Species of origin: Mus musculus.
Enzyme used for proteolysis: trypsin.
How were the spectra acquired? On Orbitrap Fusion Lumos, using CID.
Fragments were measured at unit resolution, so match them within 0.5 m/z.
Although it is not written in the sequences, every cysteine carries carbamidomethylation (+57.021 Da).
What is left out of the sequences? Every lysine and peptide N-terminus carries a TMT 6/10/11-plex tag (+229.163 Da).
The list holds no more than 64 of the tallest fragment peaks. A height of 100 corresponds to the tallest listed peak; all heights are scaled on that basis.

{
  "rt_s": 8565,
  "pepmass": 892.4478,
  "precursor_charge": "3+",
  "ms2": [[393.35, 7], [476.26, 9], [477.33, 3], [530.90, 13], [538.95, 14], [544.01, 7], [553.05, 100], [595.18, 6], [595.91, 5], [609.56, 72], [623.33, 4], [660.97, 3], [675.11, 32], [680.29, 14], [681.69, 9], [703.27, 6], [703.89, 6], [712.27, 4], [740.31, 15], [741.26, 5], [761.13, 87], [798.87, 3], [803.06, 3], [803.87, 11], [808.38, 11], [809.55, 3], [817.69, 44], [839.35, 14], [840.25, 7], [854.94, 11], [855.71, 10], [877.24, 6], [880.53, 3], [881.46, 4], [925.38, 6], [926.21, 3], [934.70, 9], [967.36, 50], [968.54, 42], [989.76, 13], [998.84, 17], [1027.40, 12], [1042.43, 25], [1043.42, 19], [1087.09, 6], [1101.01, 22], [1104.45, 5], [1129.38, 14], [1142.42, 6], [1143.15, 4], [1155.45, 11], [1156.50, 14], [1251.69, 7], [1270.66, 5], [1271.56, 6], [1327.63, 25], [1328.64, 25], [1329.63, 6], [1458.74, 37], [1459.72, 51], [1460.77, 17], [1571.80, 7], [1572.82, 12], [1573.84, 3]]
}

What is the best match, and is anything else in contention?
#1 YPSYVQHIMGDIFSQGFGPFR (0.99)

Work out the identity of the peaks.
y4 476.26; y4+i 477.33; b7^2 553.05; b8^2 609.56; y5 623.33; b9^2 675.11; y6 680.29; b10^2 703.27; b4 740.31; b4+i 741.26; b11^2 761.13; y7 808.38; y7+i 809.55; b12^2 817.69; b5 839.35; b5+i 840.25; y15^2 854.94; b14-H2O^2 925.38; b14^2 934.70; b6 967.36; b15^2 998.84; b16^2 1027.40; y9 1042.43; y9+i 1043.42; b17^2 1101.01; b7 1104.45; b18^2 1129.38; y10 1155.45; y11 1270.66; y12 1327.63; y12+i 1328.64; y13 1458.74; y14 1571.80